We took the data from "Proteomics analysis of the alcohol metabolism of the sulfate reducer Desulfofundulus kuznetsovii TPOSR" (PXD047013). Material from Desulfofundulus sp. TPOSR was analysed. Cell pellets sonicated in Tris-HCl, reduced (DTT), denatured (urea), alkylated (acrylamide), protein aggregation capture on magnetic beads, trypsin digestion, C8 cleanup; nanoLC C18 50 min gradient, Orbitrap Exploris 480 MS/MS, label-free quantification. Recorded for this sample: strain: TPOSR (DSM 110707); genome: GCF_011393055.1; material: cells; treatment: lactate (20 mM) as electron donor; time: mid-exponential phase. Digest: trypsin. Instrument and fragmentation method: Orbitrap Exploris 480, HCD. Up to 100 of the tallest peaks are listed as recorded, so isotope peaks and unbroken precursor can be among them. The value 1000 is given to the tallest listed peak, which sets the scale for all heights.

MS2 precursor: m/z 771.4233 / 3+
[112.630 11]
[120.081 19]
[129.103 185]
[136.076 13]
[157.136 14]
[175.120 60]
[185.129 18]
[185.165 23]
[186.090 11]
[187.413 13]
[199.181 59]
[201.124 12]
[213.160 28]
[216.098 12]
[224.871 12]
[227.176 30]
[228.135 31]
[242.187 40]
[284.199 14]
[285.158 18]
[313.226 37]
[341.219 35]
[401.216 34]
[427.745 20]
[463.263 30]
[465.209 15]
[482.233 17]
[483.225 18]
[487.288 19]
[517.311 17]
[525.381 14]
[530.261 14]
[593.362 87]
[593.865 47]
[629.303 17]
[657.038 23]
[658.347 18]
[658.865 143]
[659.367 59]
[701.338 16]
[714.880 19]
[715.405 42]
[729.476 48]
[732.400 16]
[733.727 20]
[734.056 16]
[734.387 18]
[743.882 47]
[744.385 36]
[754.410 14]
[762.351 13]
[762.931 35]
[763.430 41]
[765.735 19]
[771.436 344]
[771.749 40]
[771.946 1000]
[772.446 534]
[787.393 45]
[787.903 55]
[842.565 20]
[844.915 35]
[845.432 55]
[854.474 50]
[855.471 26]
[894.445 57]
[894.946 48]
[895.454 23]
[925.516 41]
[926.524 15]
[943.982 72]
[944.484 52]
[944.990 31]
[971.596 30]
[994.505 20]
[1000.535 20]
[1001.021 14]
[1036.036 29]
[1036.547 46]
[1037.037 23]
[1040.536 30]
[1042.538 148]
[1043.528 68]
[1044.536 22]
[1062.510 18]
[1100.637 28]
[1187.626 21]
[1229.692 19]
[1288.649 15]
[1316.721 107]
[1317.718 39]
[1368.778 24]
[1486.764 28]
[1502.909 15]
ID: IKAIVVDSPTTFDAPVKEPER
Reliability: firm, 99%
Chemical formula: C104H170N26O33 | Matched intensity: 22% | Protein: Aldehyde:ferredoxin oxidoreductase (SAMN02745219_01163, A0A1M6EA57) | Residues whose order the peaks leave open: P9-T10, P15-V16, P19-E20
Matched peaks: 120.081 (F immonium), 175.120 (y1), 242.187 (b2), 284.199 (int. AIV), 313.226 (b3), 401.216 (y3), 427.745 (y7^2), 463.263 (y8^2), 525.381 (b5), 530.261 (y4), 658.347 (y5), 733.727 (y20^3), 734.056 (y20^3 M+1), 734.387 (y20^3 M+2), 743.882 (y13^2), 744.385 (y13^2 M+1), 765.735 (precursor-NH3^3), 787.393 (y14^2), 844.915 (y15^2), 854.474 (y7), 855.471 (y7 M+1), 894.445 (y16^2), 894.946 (y16^2 M+1), 895.454 (y16^2 M+2), 925.516 (y8), 926.524 (y8 M+1), 943.982 (y17^2), 944.484 (y17^2 M+1), 944.990 (y17^2 M+2), 1000.535 (y18^2), 1036.036 (y19^2), 1040.536 (y9), 1187.626 (y10), 1288.649 (y11), 1486.764 (y13)